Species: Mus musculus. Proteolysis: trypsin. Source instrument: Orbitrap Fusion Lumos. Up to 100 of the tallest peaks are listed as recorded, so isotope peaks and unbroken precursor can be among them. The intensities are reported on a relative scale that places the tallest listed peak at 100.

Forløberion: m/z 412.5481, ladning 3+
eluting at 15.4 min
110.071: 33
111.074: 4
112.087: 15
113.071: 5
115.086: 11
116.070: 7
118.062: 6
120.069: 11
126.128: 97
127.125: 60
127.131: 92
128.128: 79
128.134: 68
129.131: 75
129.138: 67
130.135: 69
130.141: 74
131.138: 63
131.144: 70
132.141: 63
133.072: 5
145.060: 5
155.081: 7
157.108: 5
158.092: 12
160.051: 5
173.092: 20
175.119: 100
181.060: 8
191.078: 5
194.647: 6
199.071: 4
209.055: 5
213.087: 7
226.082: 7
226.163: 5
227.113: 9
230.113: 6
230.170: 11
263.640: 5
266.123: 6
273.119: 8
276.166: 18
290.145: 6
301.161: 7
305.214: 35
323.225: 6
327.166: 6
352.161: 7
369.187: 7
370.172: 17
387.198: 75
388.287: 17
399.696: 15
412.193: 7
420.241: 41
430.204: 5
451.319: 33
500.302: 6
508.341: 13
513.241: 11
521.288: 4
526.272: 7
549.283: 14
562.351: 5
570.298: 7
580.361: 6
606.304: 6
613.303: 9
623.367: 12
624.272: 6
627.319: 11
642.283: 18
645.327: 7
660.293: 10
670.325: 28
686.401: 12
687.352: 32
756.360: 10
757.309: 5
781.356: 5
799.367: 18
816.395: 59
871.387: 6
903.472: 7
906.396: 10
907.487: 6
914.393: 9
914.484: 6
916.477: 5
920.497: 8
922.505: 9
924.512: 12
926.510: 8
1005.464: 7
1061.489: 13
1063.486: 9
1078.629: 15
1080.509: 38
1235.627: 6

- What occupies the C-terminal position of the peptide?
  Arginine, i.e. R.

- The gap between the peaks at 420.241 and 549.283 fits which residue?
  The spacing of 129.042 matches glutamate (E), whose residue mass is 129.043.

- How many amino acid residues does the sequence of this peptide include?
  Its length is 8 residues.

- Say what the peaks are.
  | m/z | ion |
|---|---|
| 175.119 | y1 +R |
| 290.145 | y2 +D |
| 387.198 | y3 +P |
| 687.352 | y6 +GSR |
| 816.395 | y7 +E |
| 420.241 | b1 +[TMTpro]-D |
| 549.283 | b2 +E |
| 606.304 | b3 +G |
| 157.108 | y1-H2O |
| 158.092 | y1-NH3 |
| 273.119 | y2-NH3 |
| 369.187 | y3-H2O |
| 370.172 | y3-NH3 |
| 526.272 | y4-NH3 |
| 263.640 | y4-NH3(2+) |
| 613.303 | y5-NH3 |
| 670.325 | y6-NH3 |
| 799.367 | y7-NH3 |
| 399.696 | y7-H2O(2+) |
| 521.288 | a2 |
| 1235.627 | prec |
| 301.161 | internal-GSR |
| 430.204 | internal-EGSR |
| 112.087 | immonium R-NH3 |
| 305.214 | intact tag |
| 126.128 | reporter ion |
| 127.125 | reporter ion |
| 127.131 | reporter ion |
| 128.128 | reporter ion |
| 128.134 | reporter ion |
| 129.131 | reporter ion |
| 129.138 | reporter ion |
| 130.135 | reporter ion |
| 130.141 | reporter ion |
| 131.138 | reporter ion |
| 131.144 | reporter ion |
| 132.141 | reporter ion |

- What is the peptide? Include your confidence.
  [TMTpro]-DEGSRPDR (prob. 0.99)

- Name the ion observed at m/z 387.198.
  Assignment for m/z 387.198: y3, i.e. the last 3 residues (PDR), charge 1+.

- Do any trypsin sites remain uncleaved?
  No missed cleavages.

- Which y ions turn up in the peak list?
  y1, y2, y3, y6 and y7.